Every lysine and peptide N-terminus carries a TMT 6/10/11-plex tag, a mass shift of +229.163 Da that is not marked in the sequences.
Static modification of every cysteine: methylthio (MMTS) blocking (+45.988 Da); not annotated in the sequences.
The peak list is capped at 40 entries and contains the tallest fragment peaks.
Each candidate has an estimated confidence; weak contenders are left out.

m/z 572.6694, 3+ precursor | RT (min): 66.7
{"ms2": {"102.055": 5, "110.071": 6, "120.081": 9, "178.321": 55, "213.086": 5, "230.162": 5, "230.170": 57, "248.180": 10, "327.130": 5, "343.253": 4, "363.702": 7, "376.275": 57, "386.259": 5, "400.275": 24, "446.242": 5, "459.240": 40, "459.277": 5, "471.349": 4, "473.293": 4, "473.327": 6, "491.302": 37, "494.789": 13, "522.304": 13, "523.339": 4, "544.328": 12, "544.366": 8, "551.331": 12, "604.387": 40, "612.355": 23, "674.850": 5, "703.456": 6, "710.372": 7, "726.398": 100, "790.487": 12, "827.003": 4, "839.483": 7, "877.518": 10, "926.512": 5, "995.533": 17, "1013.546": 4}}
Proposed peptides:
1. GLPDNISSVLN[Deamidated]K: near certain
Modifications: deamidation on N11 | Formula: C70[13C]8H132N16[15N]2O24 | Explained intensity: 63% | Cleavages seen: 9 of 11 | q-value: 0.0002 | Residues the ladder does not order: G1-L2, P3-D4
Peak annotations: {"376.28": "y1", "491.30": "y2", "604.39": "y3", "703.46": "y4", "790.49": "y5", "877.52": "y6", "400.28": "b2", "612.36": "b4", "726.40": "b5", "839.48": "b6", "926.51": "b7", "1013.55": "b8", "473.29": "y2-H2O", "995.53": "b8-H2O", "213.09": "PD internal", "327.13": "PDN internal", "230.17": "cleaved tag"}

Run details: The sample analysed here came from Mus musculus. Experimental condition: strain: C57BL/6J; material: quadriceps muscle; extract: TiO2 phosphopeptide enrichment (acetyl-lysine flow-through); sex: female; mixed groups: young, aged, aged + Corylin, pooled reference. Digestion: trypsin. Acquisition was done on Orbitrap Fusion Lumos.